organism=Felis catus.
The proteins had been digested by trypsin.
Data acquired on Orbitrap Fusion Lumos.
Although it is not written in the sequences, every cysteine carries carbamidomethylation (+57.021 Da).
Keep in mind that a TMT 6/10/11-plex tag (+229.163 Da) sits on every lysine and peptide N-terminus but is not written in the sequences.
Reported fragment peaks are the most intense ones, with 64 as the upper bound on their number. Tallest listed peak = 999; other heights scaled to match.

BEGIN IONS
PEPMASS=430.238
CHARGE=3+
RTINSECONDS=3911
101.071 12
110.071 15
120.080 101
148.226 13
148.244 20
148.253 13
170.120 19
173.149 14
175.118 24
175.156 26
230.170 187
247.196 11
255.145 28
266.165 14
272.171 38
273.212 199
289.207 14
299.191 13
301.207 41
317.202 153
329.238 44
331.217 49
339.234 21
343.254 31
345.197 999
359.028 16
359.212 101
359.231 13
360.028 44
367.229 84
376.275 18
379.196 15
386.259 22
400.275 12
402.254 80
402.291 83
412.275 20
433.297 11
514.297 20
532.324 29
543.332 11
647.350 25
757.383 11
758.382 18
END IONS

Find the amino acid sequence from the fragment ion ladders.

From precursor m/z 430.238 and charge 3+, the neutral mass comes to 1287.692 Da.

y fragments, read from the C-terminus, starting with one water and one proton (19.018):
y1 175.118: +156.100 = R
y2 272.171: +97.053 = P
y4 532.324: +260.153 = a gap that could be F + L/I
y5 647.350: +115.026 = D
MH+ - last y ion: 641.35 = residues not identified by this step

Reading from the N-terminal end, the b series starts at a proton (1.007):
b1 367.229: +366.222 = H with the terminal +229.16
b2 514.297: +147.068 = F
b4 757.383: +243.086 = a gap that could be D + Q, or E + N, or G + W

Joining the ladders at b 514.297 and y 647.350: 128.06 = Q

Result: HFQD[260.153 Da]PR, incomplete where a mass is shown.

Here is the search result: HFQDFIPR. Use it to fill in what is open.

FI accounts for the 260.153 gap (calc. 260.152).
Its calculated mass is 1287.693 Da, and the precursor gives 1287.692.

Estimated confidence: 99%
Explained peaks:
| m/z | ion |
|---|---|
| 175.118 | y1 |
| 272.171 | y2 |
| 532.324 | y4 |
| 647.350 | y5 |
| 367.229 | b1 |
| 514.297 | b2 |
| 757.383 | b4 |
| 379.196 | b4++ |
| 255.145 | y2-NH3 |
| 758.382 | y6-NH3 |
| 339.234 | a1 |
| 101.071 | Imm-Q |
| 110.071 | Imm-H |
| 120.080 | Imm-F |
| 230.170 | cleaved tag |